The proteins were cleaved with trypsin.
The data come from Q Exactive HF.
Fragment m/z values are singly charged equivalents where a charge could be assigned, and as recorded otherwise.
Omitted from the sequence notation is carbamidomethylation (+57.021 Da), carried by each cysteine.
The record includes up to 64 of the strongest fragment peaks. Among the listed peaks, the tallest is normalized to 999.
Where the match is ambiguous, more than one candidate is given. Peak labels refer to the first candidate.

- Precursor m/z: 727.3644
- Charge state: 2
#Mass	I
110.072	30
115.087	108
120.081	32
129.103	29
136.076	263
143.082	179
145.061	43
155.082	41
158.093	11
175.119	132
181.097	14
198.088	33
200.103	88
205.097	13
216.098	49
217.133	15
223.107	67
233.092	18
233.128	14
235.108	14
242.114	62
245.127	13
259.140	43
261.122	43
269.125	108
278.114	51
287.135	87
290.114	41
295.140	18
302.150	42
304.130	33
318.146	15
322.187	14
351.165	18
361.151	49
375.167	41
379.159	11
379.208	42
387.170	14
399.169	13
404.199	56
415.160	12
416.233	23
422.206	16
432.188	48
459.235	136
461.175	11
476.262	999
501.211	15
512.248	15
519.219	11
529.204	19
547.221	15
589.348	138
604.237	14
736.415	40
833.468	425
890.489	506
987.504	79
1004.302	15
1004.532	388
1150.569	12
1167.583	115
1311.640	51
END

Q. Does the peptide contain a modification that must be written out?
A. The answer is no.

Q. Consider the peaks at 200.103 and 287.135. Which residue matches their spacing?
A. The residue mass of serine (S) is 87.032, which matches the gap of 87.032.

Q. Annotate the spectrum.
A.
  115.09 a2
  120.08 F immonium
  136.08 Y immonium
  143.08 b2
  145.06 internal-GS
  155.08 internal-GP
  158.09 y1-NH3
  175.12 y1
  198.09 internal-AGS-H2O
  200.10 b3
  205.10 internal-GF
  216.10 internal-AGS
  217.13 internal-PF-CO
  245.13 internal-PF
  259.14 a4
  269.13 b4-H2O
  278.11 internal-YN
  287.14 b4
  302.15 internal-GPF
  322.19 y2
  379.16 internal-AGSY
  379.21 y3
  432.19 b5-H2O
  459.24 y4-NH3
  476.26 y4
  589.35 y5
  604.24 b7-NH3
  736.42 y6
  833.47 y7
  890.49 y8
  987.50 y9-NH3
  1004.53 y9
  1150.57 y10-NH3
  1311.64 y12

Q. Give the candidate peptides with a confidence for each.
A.
  AAGSYNGPFLPGFR - 99%

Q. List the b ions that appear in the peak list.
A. b2, b3 and b4.